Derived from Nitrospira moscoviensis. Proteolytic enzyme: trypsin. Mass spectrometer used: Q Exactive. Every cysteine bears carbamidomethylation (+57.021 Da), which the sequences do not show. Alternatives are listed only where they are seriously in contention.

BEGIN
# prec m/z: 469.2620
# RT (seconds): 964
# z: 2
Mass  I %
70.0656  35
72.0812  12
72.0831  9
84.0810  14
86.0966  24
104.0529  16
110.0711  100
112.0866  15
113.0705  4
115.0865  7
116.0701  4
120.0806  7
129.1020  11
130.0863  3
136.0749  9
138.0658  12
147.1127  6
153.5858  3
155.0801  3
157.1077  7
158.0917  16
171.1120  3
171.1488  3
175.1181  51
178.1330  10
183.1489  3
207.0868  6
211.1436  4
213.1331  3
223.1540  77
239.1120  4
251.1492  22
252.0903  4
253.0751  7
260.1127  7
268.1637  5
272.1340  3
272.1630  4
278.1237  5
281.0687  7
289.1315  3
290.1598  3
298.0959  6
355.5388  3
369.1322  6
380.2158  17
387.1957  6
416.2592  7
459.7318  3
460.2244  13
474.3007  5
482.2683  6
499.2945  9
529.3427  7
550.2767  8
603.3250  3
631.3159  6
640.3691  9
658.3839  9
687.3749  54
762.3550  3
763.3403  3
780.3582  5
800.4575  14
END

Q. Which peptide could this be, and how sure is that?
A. HISTPLNR (confident, 98%)

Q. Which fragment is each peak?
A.
mz,ion
175.12,y1
499.29,y4
687.37,y6
800.46,y7
251.15,b2
157.11,y1-18
158.09,y1-17
272.13,y2-17
482.27,y4-17
223.15,a2
183.15,internal PL-28
211.14,internal PL
70.07,imm. P
86.10,imm. L/I
110.07,imm. H
112.09,imm. R-17
Likely interfering peptide: RTEPFMR [z=2] - b3 387.20, y4 550.28, b5 631.32, b6 762.36